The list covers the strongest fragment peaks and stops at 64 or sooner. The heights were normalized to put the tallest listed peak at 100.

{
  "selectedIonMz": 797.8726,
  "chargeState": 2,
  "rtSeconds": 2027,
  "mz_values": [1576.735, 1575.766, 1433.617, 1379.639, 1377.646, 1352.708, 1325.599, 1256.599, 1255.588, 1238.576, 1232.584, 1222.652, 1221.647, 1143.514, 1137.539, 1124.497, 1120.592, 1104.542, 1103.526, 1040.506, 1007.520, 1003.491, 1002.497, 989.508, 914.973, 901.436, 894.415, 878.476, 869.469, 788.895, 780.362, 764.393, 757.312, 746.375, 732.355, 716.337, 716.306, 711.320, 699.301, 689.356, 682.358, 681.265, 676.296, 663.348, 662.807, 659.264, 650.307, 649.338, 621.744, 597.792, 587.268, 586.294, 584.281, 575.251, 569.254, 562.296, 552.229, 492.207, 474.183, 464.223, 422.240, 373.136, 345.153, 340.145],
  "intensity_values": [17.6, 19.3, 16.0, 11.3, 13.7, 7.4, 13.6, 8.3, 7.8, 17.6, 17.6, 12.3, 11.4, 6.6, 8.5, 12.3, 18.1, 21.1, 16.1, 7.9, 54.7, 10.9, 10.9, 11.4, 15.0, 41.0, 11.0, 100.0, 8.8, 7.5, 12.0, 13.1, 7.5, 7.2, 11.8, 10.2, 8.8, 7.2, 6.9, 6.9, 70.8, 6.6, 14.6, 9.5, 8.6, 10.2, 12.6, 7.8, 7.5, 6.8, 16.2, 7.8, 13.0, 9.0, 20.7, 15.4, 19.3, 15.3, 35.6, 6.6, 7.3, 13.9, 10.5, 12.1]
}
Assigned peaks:
* 340.15 = y3+
* 689.36 = y6+
* 901.44 = y8+
* 1002.50 = y9+
* 1103.53 = y10+
* 1232.58 = y11+
* 1379.64 = y12+
* 492.21 = b4+
* 1255.59 = b11+
* 345.15 = b3-H2O+
* 575.25 = b5-H2O+
* 676.30 = b6-H2O+
* 1124.50 = b10-H2O+
* 1238.58 = b11-NH3+
* 1325.60 = b12-NH3+
* 662.81 = b12-H2O++
* 562.30 = int(PDHVL)
* 1256.60 = b11+ 13C
Candidate sequences:
#1 NTFETTPDHVLSAY | 99%
Molecular formula: C71H103N17O25
Error: -0.3 ppm
Intensity explained: 25%
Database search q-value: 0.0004
Organism: Escherichia coli
Stretches of unproven order: N1-T2, P7-D8, H9-L11, S12-Y14

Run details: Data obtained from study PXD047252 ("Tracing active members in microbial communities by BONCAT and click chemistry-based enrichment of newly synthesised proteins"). The study's record names Saccharomyces cerevisiae and Escherichia coli str. K-12 substr. W3110. Recorded for this sample: extract: newly synthesised protein eluate (amino acid-blocked streptavidin beads). Cleaved with trypsin. Tandem mass spectra were obtained on Bruker Daltonics timsTOF series.